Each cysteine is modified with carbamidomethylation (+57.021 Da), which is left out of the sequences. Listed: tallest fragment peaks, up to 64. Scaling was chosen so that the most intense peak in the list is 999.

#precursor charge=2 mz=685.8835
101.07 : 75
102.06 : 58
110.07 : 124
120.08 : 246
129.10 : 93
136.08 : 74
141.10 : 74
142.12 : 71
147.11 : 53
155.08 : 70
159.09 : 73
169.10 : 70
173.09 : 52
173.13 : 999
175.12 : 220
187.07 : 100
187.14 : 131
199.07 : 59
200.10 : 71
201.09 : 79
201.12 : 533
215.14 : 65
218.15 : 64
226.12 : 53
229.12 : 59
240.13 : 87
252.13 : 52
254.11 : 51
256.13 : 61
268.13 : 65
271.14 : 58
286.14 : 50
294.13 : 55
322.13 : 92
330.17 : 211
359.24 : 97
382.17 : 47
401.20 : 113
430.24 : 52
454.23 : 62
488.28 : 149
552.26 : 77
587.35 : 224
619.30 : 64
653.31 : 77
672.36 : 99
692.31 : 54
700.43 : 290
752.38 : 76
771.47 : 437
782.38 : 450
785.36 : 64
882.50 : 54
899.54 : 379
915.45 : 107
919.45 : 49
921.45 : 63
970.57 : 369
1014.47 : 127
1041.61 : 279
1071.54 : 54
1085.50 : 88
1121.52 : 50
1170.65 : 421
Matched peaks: -
Sequences that fit: not identified

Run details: Biological source: Methylocystis hydrogenophila. Conditions of this sample: strain: SC2; material: cells. Cleavage enzyme: trypsin. Acquisition instrument: Q Exactive.